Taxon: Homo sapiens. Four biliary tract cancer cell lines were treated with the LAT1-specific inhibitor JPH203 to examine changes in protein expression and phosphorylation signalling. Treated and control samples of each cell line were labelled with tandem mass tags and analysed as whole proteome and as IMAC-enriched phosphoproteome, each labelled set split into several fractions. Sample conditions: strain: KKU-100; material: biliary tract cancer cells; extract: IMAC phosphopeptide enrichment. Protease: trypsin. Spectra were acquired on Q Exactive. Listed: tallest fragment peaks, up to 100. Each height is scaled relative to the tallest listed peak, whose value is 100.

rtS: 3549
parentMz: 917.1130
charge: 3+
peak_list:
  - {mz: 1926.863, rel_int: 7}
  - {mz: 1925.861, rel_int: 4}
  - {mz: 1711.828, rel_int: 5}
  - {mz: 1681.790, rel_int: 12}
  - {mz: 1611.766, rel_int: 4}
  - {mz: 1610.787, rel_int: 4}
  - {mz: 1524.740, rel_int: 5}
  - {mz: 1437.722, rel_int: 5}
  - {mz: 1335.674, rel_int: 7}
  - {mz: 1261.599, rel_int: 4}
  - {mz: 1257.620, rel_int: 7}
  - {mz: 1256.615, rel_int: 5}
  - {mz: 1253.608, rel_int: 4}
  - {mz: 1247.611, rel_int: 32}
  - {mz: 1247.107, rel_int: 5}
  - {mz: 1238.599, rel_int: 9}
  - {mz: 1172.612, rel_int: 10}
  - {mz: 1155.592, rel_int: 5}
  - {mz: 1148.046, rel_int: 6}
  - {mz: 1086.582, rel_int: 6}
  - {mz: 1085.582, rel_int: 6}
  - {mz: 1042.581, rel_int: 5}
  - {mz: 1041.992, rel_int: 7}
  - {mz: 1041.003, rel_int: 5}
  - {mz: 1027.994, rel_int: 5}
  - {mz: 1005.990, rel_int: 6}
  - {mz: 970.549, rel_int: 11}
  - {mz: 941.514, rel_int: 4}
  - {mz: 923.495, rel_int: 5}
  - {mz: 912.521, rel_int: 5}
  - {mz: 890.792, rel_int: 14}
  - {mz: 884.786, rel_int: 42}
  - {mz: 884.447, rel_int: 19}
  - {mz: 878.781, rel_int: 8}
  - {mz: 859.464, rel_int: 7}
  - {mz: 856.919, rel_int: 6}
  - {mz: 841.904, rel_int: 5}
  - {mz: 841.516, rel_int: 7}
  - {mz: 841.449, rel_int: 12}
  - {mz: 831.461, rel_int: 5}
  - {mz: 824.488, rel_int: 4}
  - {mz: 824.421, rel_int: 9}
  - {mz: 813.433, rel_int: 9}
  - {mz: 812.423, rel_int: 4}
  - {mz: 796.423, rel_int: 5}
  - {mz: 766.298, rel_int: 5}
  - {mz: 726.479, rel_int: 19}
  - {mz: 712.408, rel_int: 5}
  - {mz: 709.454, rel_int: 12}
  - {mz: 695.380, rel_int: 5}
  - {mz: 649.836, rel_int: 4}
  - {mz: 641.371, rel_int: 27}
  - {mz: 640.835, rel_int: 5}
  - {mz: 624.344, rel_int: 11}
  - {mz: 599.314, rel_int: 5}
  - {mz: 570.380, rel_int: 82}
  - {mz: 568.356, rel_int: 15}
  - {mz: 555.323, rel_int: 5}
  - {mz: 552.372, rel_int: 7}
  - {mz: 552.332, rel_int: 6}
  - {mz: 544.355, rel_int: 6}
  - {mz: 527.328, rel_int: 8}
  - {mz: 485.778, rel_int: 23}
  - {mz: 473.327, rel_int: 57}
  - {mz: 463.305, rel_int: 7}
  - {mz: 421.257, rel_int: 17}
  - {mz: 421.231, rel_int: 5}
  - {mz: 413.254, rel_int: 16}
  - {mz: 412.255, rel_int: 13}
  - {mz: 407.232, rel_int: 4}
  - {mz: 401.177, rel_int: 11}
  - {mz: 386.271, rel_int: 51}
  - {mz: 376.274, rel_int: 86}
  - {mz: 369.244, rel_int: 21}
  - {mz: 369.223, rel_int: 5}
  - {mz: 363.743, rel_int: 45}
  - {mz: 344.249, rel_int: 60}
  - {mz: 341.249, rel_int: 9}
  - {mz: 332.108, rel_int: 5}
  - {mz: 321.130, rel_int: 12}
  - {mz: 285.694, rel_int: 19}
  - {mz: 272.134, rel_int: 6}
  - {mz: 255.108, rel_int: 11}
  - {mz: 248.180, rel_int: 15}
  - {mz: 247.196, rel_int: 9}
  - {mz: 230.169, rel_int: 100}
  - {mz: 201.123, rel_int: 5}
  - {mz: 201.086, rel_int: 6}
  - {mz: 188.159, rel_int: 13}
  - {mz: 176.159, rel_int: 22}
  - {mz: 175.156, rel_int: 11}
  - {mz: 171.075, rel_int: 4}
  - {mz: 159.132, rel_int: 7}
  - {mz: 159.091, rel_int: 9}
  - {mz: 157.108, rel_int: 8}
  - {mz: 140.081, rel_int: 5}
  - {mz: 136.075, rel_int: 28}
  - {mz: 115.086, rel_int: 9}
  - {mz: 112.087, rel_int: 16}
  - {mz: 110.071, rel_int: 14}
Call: [TMT6plex]-RWS[Phospho]AEVTSSTYSDEDRPPK[TMT6plex]
Confidence: 95%
Modifications: a TMT 6/10/11-plex tag on the N-terminus, phosphorylation on S3 and a TMT 6/10/11-plex tag on K19
Formula: C110[13C]8H184N29[15N]2O42P
Calculated monoisotopic mass: 2748.3162 Da
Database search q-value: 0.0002
Source protein: ERBB receptor feedback inhibitor 1 (ERRFI1, Q9UJM3)
Species: Homo sapiens
Residues the ladder does not order: W2-S3, A4-V6, S8-T10
Fragment annotation:
imm(R-17) 112.087
imm(Y) 136.075
imm(W) 159.091
internal-AE 201.086
internal-VT 201.123
tag ion 230.169
internal-DR 272.134
y3^2 285.694
internal-SDE 332.108
y4^2 363.743
y1 376.274
b1 386.271
internal-EDR 401.177
y5-18^2 412.255
b5-98^2 421.231
y5^2 421.257
y2 473.327
y6^2 485.778
a2 544.355
y3-18 552.372
b2-17 555.323
y3 570.380
b3-98 641.371
y4-17 709.454
b4-98 712.408
y4 726.479
y5-17 824.488
b5-98 841.449
parent-98^3 884.447
parent-98^3 iso1 884.786
y6 970.549
y16^2 1005.990
y7 1085.582
y7 iso1 1086.582
y8 1172.612
y9 1335.674
y12 1610.787
b13-98 1681.790
y13 1711.828
b15-98 1925.861
b15-98 iso1 1926.863